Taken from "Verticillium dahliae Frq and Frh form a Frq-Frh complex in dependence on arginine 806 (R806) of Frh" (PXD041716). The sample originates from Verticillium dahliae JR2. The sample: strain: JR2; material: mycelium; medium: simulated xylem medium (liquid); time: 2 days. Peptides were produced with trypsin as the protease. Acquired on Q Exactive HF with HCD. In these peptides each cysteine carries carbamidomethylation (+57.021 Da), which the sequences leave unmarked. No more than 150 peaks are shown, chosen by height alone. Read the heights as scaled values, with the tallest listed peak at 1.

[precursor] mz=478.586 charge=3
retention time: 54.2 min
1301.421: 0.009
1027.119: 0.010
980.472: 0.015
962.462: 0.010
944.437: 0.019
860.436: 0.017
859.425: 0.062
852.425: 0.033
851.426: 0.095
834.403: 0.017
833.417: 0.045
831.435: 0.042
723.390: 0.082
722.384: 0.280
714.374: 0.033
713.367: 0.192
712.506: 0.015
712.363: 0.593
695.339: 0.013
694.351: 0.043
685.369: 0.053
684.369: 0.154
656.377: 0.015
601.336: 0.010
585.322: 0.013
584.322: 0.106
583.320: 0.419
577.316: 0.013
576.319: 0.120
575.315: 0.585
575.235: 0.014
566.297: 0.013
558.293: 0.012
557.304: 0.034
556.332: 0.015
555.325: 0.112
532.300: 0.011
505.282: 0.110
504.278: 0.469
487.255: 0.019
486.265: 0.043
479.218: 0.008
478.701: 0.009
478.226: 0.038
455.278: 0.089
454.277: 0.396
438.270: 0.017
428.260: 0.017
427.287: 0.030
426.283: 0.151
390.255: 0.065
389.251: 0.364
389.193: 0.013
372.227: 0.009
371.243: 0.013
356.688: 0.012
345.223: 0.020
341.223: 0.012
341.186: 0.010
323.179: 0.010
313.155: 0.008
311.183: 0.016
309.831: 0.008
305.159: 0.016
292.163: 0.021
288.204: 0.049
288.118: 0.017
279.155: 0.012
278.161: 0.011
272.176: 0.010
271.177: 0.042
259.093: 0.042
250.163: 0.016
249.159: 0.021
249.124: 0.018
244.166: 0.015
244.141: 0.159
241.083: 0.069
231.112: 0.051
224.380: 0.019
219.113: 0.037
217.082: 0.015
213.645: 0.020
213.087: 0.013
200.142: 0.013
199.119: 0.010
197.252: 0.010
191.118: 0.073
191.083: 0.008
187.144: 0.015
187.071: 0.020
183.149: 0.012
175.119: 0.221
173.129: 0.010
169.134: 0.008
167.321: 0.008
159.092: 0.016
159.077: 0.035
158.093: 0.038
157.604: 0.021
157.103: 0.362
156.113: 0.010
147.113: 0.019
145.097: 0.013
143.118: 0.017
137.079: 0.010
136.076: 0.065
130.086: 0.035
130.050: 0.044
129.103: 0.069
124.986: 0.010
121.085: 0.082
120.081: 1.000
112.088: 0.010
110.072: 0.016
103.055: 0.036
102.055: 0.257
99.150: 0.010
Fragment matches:
immonium F 120.081
b6 712.363
y5 575.315
y4 504.278
b5 583.320
b4 454.277
y3 389.251
y6 722.384
immonium E 102.055
y1 175.119
b6+i 713.367
b2 244.141
a6 684.369
a4 426.283
y5+i 576.319
a5 555.325
y4+i 505.282
b5+i 584.322
y7 851.426
b4+i 455.278
immonium F+i 121.085
y6+i 723.390
int. FA-CO 191.118
int. EE-H2O 241.083
y3+i 390.255
b7 859.425
a6+i 685.369
y2 288.204
y7-H2O 833.417
b6-H2O 694.351
y4-H2O 486.265
a7 831.435
int. EE 259.093
y2-NH3 271.177
y1-NH3 158.093
int. FA 219.113
int. AD-CO 159.077
y5-H2O 557.304
b6+2i 714.374
y7+i 852.425
a4+i 427.287
b5(2+) 292.163
int. AD 187.071
y4-NH3 487.255
y7-NH3 834.403
b7+i 860.436
int. ADT 288.118
a5+i 556.332
y8 980.472
int. DT 217.082
b5-NH3 566.297
y3-H2O 371.243
b5+2i 585.322
b6-NH3 695.339
b6(2+) 356.688
y5-NH3 558.293
y5-H2O(2+) 279.155
b3-H2O 323.179
y8-H2O 962.462
immonium R-NH3 112.088
y3-NH3 372.227
Top candidate: RSPLEEFADTLR
Probability: 0.99
Modifications: none
Share of listed intensity explained: 84%
Neutral mass: 1432.736 Da
Peptide ends: one end was not made by the enzyme